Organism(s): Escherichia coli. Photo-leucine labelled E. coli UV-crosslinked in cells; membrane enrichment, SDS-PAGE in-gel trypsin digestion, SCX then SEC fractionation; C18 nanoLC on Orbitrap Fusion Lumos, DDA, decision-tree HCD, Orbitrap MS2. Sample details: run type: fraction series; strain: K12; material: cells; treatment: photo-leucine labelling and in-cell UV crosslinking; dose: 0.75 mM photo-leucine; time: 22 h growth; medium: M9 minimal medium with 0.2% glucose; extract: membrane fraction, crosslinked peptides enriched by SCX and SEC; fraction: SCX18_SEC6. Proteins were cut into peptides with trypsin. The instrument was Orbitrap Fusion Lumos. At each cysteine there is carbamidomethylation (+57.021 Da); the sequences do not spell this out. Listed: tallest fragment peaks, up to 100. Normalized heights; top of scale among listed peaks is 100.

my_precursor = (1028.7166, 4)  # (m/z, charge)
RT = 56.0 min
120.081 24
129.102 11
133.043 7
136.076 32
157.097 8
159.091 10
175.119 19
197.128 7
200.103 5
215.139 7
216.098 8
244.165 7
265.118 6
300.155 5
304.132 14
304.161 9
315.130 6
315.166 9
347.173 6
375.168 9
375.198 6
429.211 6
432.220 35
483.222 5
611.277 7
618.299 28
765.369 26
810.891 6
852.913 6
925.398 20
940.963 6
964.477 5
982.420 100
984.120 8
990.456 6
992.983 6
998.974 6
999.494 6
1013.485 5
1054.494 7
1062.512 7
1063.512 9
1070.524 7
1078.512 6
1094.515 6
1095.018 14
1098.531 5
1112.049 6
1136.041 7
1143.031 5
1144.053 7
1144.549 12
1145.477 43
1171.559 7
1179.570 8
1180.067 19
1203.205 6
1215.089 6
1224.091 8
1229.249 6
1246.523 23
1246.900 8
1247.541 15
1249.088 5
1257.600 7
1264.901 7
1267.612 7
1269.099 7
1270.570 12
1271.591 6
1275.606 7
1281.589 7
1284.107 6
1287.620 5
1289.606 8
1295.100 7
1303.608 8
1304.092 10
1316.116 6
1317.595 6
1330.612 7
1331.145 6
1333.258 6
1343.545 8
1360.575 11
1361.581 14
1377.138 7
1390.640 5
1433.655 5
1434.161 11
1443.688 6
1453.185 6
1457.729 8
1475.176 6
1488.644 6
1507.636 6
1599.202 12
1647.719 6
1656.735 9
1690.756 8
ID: VGMAGSNVALHVNNLFDREYVASCFNTYGCFWGAER [probable, 90%]
PTMs: only the fixed ones | Chemical formula: C181H263N51O54S3 | Theoretical neutral mass: 4110.8564 Da | Intensity explained: 52% | Bonds covered: 16 of 35 | From protein: Ferrichrome outer membrane transporter/phage receptor (fhuA, P06971) | Position in protein: 702-737 | Taxon: Escherichia coli | Order not shown by the fragments: V1-G2, M3-V12, N13-V21, S23-C24
Peaks accounted for: 982.420 = y8, 1145.477 = y9, 432.220 = y4, 136.076 = immonium Y, 618.299 = y5, 765.369 = y6, 120.081 = immonium F, 1246.523 = y10, 925.398 = y7, 175.119 = y1, 1180.067 = b22++ iso1, 1361.581 = y11 iso1, 1144.549 = b21++ iso1, 1434.161 = b26++ iso1, 129.102 = a2, 1360.575 = y11, 159.091 = immonium W, 304.161 = y2, 157.097 = b2, 1179.570 = b22++, 216.098 = int NT, 1343.545 = y11-NH3, 1144.053 = b21++, 133.043 = immonium C(cam), 1475.176 = b27-H2O++, 1507.636 = y12, 375.198 = y3, 265.118 = int TY, 1488.644 = y24++, 1433.655 = b26++